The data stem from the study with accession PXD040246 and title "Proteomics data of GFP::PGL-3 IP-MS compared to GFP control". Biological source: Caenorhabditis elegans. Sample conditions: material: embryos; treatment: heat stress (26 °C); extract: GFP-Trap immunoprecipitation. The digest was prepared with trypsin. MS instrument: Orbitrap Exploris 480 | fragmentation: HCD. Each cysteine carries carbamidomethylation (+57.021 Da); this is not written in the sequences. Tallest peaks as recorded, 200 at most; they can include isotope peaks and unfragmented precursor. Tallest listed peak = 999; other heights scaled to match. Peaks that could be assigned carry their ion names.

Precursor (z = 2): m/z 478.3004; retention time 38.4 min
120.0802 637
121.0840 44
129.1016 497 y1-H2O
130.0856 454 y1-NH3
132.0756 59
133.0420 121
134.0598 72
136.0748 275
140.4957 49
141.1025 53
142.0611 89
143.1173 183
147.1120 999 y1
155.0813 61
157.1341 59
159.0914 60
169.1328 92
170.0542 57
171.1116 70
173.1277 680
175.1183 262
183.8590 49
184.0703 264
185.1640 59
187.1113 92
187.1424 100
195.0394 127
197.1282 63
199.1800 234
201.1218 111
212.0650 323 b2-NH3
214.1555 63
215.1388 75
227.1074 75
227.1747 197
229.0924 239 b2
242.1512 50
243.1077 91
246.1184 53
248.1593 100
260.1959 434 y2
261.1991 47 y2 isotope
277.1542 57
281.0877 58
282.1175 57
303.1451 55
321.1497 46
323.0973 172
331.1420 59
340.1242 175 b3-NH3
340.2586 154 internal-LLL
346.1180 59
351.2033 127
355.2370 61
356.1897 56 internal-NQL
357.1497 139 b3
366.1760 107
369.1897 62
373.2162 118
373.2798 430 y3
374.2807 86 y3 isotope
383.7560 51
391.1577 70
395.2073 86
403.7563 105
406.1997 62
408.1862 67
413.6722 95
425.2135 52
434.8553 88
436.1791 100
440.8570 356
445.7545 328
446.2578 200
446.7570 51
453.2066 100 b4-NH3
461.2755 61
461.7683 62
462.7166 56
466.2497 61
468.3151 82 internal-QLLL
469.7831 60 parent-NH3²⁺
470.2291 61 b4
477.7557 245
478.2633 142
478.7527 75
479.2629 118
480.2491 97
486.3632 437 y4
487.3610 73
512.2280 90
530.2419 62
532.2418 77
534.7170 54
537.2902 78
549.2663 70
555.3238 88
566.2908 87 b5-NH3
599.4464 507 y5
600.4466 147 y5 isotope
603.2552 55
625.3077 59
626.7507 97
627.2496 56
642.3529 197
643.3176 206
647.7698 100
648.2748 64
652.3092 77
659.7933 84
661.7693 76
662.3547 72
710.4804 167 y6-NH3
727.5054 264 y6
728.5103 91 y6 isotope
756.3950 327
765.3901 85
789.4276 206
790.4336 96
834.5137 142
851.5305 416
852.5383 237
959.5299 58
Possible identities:
1. NNQLLLIK [almost certain, 99%]
Modifications: none; Elemental formula: C43H78N12O12; Error: +0.0 ppm; Cleavages seen: 6 of 7; From protein: Condensin complex subunit capg-1 (capg-1, G5EFJ4); Location: 885-892